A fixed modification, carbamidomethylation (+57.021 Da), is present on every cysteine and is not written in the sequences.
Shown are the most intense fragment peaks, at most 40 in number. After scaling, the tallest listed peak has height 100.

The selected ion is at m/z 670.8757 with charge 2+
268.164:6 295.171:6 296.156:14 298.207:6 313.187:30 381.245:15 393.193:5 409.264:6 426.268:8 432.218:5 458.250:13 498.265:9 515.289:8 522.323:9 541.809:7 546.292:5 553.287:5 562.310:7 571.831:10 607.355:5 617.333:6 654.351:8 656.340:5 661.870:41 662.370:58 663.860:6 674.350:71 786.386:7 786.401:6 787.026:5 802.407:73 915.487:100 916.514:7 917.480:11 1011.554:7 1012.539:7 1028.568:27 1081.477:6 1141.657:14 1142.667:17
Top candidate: QALILQGAENKR (confident)
Molecular formula: C57H101N19O18
Precursor error: -15.2 ppm
Cleavages seen: 7 of 11
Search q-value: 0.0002
Neutral mass: 1339.737 Da
Order taken from the database: Q1-A2, E9-R12
Identified fragments: 546.292 y4; 617.333 y5; 674.350 y6; 802.407 y7; 915.487 y8; 458.250 y8^2; 1028.568 y9; 1141.657 y10; 313.187 b3; 426.268 b4; 656.340 y6-H2O; 393.193 y7-NH3^2; 1011.554 y9-NH3; 295.171 b3-H2O; 296.156 b3-NH3; 522.323 b5-NH3; 661.870 prec-H2O^2; 662.370 prec-NH3^2; 298.207 int ALI; 1142.667 y10 13C

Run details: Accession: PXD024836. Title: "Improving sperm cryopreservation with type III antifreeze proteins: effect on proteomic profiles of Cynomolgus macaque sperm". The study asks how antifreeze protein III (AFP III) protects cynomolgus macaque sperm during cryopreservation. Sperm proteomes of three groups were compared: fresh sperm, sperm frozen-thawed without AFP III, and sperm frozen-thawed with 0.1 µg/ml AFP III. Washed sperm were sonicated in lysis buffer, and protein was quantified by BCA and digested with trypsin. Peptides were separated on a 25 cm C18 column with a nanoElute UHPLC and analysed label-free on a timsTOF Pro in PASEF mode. Digestion of the proteins employed trypsin. Spectrometer: timsTOF Pro.